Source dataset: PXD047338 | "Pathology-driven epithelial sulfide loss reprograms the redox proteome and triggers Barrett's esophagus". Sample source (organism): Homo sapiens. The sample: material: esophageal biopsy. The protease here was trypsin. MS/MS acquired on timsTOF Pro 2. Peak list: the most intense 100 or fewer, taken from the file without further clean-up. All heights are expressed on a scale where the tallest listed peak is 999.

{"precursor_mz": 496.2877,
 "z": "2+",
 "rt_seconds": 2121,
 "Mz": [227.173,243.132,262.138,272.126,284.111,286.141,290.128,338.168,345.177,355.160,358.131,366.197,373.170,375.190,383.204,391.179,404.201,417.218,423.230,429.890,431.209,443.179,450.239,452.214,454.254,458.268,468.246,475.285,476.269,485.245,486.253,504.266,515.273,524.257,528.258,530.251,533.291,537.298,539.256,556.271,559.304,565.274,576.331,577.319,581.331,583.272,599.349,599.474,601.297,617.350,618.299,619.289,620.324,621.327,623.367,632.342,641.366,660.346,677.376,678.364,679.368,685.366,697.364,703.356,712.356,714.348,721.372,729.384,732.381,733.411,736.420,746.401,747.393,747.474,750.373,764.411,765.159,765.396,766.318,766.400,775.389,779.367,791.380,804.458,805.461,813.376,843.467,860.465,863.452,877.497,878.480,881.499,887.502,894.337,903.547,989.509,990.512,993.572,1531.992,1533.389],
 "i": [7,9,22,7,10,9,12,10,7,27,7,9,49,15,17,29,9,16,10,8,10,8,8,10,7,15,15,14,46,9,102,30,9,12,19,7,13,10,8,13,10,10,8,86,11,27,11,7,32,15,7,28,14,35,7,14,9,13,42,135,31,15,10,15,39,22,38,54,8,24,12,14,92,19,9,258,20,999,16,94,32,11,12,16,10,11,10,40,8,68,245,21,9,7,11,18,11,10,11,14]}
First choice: IISTTTLN[Deamidated]K
Match confidence: secure
Not ruled out: none
Calculated mass: 990.5597 Da
Precursor error: +1.1 ppm
Cleavages seen: 7 of 8
Observed mass: 990.561 Da
Peak labels: 765.40 y7; 878.48 y8; 678.36 y6; 766.40 y7 isotope; 747.39 y7-H2O; 577.32 y5; 476.27 y4; 860.47 y8-H2O; 679.37 y6 isotope; 391.18 STTT internal; 262.14 y2; 383.20 y7++; 617.35 b6; 660.35 y6-H2O; 559.30 y5-H2O; 431.21 TTLN[Deamidated] internal; 227.17 b2